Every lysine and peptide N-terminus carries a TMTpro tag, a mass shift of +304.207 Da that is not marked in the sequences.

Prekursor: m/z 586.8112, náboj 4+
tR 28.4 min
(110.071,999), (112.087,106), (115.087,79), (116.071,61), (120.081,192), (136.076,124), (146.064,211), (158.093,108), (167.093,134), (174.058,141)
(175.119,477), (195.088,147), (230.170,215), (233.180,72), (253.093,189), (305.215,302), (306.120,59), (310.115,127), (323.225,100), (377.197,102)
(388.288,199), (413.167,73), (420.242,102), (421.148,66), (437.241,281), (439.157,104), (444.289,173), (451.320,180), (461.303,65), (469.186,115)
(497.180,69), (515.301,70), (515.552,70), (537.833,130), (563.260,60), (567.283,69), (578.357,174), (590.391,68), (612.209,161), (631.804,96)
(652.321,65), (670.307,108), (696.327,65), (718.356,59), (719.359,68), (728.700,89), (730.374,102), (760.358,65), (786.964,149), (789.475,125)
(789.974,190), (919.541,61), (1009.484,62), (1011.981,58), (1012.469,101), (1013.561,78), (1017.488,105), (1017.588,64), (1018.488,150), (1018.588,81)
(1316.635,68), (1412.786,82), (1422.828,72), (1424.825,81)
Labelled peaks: y1 +R 175.119 | b5^2+ 437.241 | b7^2+ +ME 567.283 | b8^2+ +E 631.804 | b9^2+ +E 696.327 | b10^2+ +Q 760.358 | y1-NH3 158.093 | y2-NH3 590.391 | immonium R-NH3 112.087 | immonium F 120.081 | tag ion 305.215
Candidates, best first:
* RPAEDMEEEQAFKR (0.90)
Molecular formula: C88[13C]14H164N24[15N]4O32S
Theoretical neutral mass: 2343.2138 Da
Protein: Heterogeneous nuclear ribonucleoprotein K (HNRNPK, P61978)
Species: Homo sapiens
Measured neutral mass: 2343.216 Da
Order not shown by the fragments: R1-D5, M6-E7, A11-K13

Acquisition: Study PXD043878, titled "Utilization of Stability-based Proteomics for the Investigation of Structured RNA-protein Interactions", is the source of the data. Species sampled: Homo sapiens. The sample: strain: LNCaP; material: nuclear lysate. Protein digestion was performed with trypsin. Fragment spectra were generated by HCD and measured on Orbitrap Exploris 480.